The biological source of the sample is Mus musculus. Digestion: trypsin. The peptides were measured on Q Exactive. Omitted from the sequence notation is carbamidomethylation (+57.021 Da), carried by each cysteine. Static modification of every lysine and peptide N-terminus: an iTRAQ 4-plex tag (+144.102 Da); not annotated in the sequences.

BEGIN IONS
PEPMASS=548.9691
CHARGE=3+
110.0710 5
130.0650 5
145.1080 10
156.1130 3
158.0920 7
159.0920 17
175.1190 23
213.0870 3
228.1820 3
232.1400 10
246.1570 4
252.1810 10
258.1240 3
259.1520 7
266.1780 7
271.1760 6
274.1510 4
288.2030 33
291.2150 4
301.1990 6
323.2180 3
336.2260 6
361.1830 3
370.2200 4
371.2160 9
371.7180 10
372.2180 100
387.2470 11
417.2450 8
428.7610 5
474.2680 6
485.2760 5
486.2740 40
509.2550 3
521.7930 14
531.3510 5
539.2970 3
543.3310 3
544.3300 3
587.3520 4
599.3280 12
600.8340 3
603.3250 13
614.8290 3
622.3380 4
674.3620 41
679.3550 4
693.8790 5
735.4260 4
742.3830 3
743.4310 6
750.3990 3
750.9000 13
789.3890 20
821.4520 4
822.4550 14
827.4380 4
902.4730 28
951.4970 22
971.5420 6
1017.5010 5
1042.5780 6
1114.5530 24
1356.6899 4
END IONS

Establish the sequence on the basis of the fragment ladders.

The neutral mass calculated from the precursor m/z 548.9691 and charge 3+ is 1643.885 Da.

y-ion ladder, read starting at the C-terminus, from H2O plus a proton (19.018):
y1 175.1190: +156.1012 = R
y2 288.2030: +113.0840 = L/I
y3 417.2450: +129.0420 = E
y4 603.3250: +186.0800 = W
y5 674.3620: +71.0370 = A
y6 789.3890: +115.0270 = D
y7 902.4730: +113.0840 = L/I
y8 1017.5010: +115.0280 = D
y9 1114.5530: +97.0520 = P
Mass difference, last y ion to MH+: 530.34 = possibly K(+144.10) + N, after taking off the terminal +144.10 (order not shown)

Beginning at a proton (1.007), read the b ions from the N-terminus:
b1 259.1520: +258.1447 = N with the terminal +144.10
b2 531.3510: +272.1990 = K(+144.10)
b4 743.4310: +212.0800 = possibly D + P (order not shown)
b6 971.5420: +228.1110 = possibly D + L/I, or E + V, or M + P (order not shown)
b7 1042.5780: +71.0360 = A

Record: peptide NKPDIDAWELR, matched; mass 1643.887 Da, calculated. Caveat: nothing in these steps tells L from I.

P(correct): 99%
Interpreted peaks: 175.1190 -> y1 +R; 288.2030 -> y2 +L; 417.2450 -> y3 +E; 603.3250 -> y4 +W; 674.3620 -> y5 +A; 789.3890 -> y6 +D; 902.4730 -> y7 +I; 1017.5010 -> y8 +D; 509.2550 -> y8^2; 1114.5530 -> y9 +P; 693.8790 -> y10^2 +K; 259.1520 -> b1 +N; 531.3510 -> b2 +K; 266.1780 -> b2^2; 743.4310 -> b4 +PD; 372.2180 -> b4^2; 428.7610 -> b5^2 +I; 971.5420 -> b6 +D; 486.2740 -> b6^2; 1042.5780 -> b7 +A; 521.7930 -> b7^2; 614.8290 -> b8^2 +W; 679.3550 -> b9^2 +E; 158.0920 -> y1-17; 271.1760 -> y2-17; 213.0870 -> int(PD); 258.1240 -> int(AW); 159.0920 -> W immonium; 145.1080 -> whole tag